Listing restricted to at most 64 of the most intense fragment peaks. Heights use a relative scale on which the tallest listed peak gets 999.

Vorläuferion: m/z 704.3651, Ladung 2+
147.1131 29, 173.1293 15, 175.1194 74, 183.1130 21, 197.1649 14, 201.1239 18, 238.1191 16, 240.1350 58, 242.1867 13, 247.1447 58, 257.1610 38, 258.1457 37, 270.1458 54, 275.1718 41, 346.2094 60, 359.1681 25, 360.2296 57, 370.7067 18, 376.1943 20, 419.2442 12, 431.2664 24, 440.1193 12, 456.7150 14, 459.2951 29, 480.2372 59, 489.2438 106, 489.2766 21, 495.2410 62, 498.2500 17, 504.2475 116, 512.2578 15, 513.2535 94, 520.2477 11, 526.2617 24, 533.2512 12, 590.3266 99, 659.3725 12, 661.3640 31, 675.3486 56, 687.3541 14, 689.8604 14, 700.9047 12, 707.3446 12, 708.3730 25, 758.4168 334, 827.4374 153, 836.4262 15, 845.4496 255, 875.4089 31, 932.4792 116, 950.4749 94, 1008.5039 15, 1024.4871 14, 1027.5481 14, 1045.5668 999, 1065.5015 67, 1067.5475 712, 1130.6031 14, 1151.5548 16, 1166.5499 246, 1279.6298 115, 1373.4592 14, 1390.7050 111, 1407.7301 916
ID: KLTDNQTSTMIR (prob. 90%)
Formula: C57H102N18O21S
Monoisotopic mass: 1406.7188 Da
Error: -2.2 ppm
Intensity explained: 27%
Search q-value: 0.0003
Protein match: Protein argonaute-2 (Ago2, Q8CJG0)
Location: 356-367
Order not fixed by the main ion series: T7-T9, M10-I11
Assignments:
147.1131 29 ?, 173.1293 15 ?, 175.1194 74 y1, 183.1130 21 ?, 197.1649 14 ?, 201.1239 18 ?, 238.1191 16 ?, 240.1350 58 ?, 242.1867 13 b2, 247.1447 58 ?, 257.1610 38 ?, 258.1457 37 ?, 270.1458 54 ?, 275.1718 41 ?, 346.2094 60 ?, 359.1681 25 ?, 360.2296 57 ?, 370.7067 18 ?, 376.1943 20 ?, 419.2442 12 y3, 431.2664 24 ?, 440.1193 12 ?, 456.7150 14 ?, 459.2951 29 ?, 480.2372 59 ?, 489.2438 106 ?, 489.2766 21 ?, 495.2410 62 ?, 498.2500 17 ?, 504.2475 116 ?, 512.2578 15 ?, 513.2535 94 ?, 520.2477 11 ?, 526.2617 24 ?, 533.2512 12 y9^2, 590.3266 99 ?, 659.3725 12 ?, 661.3640 31 ?, 675.3486 56 ?, 687.3541 14 ?, 689.8604 14 ?, 700.9047 12 ?, 707.3446 12 ?, 708.3730 25 y6, 758.4168 334 ?, 827.4374 153 ?, 836.4262 15 y7, 845.4496 255 ?, 875.4089 31 ?, 932.4792 116 ?, 950.4749 94 y8, 1008.5039 15 ?, 1024.4871 14 ?, 1027.5481 14 ?, 1045.5668 999 ?, 1065.5015 67 y9, 1067.5475 712 ?, 1130.6031 14 ?, 1151.5548 16 ?, 1166.5499 246 y10, 1279.6298 115 y11, 1373.4592 14 ?, 1390.7050 111 ?, 1407.7301 916 prec

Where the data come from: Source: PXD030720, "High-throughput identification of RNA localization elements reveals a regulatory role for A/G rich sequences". The sample material stems from Mus musculus. Sample details: material: RNA pull-down eluate from differentiated neuronal cell lysate; extract: desthiobiotinylated RNA affinity purification. The protease here was trypsin. Data were collected on Q Exactive HF. Fragments with a clear isotope pattern were recalculated as singly charged ions.